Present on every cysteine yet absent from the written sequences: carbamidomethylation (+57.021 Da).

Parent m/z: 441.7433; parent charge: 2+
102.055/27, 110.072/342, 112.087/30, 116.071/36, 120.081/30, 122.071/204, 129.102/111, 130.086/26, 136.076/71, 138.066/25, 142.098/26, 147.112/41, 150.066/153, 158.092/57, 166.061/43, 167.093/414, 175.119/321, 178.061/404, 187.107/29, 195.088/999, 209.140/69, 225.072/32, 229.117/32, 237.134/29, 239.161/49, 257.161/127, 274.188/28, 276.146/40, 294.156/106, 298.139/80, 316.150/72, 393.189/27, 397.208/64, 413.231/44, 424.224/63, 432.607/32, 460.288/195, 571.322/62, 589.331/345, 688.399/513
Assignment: GHVESVVR [99%]
Modifications: none
Molecular formula: C37H63N13O12
Calculated mass: 881.4719 Da
Error: +0.2 ppm
Bond coverage: 6 of 7
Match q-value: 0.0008
Fragment assignments: b2 195.09, y6 688.40, a2 167.09, y5 589.33, H immonium 110.07, y1 175.12, y4 460.29, y2-17 257.16, b3 294.16, int VES-18 298.14, int VES 316.15, int HV-28 209.14, y5-18 571.32, y1-17 158.09, y7^2+ 413.23, b3-18 276.15, int VE 229.12, R-17 immonium 112.09, int SV 187.11, int HV 237.13, y2 274.19, E immonium 102.06

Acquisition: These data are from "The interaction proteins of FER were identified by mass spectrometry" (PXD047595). The sample was taken from Arabidopsis thaliana. Protease for the digest: trypsin. Note that the data were acquired on Q Exactive Plus with HCD fragmentation.